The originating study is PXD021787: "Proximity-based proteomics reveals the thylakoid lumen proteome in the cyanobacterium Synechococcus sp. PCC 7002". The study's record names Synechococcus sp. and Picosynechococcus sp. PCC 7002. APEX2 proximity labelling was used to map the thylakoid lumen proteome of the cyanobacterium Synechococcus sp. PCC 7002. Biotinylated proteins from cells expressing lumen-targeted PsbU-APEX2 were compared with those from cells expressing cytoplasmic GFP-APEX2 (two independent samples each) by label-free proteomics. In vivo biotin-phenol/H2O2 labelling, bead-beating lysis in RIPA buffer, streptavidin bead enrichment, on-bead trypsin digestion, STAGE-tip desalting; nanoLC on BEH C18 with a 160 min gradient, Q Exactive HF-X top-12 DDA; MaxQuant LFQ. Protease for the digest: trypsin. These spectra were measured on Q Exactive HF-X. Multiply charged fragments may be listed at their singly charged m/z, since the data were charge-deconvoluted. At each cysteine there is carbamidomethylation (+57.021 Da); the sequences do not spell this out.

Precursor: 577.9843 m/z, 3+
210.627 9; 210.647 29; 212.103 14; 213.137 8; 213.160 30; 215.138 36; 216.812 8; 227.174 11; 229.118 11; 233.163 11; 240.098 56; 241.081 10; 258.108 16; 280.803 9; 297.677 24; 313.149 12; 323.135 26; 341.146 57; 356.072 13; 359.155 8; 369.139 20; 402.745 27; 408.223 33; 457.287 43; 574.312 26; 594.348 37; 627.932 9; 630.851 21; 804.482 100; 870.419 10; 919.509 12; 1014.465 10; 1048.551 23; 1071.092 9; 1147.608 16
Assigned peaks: [(213.160, "IV internal"), (215.138, "TI internal"), (227.174, "II internal"), (229.118, "VE internal"), (240.098, "b2-18"), (241.081, "b2-17"), (258.108, "b2"), (297.677, "y5^2+"), (341.146, "b3-18"), (359.155, "b3"), (402.745, "y7^2+"), (457.287, "y4"), (574.312, "y10^2+"), (594.348, "y5"), (630.851, "y11^2+"), (804.482, "y7"), (919.509, "y8"), (1048.551, "y9"), (1147.608, "y10")]
Peptide call: EQTIIVEDPIHGPKR, 0.99
PTMs: none; Elemental formula: C76H126N22O24; Monoisotopic mass: 1730.9315 Da; Mass error: -0.3 ppm; Share of listed intensity explained: 71%; Cleavages seen: 9 of 14; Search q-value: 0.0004; Precursor neutral mass: 1730.931 Da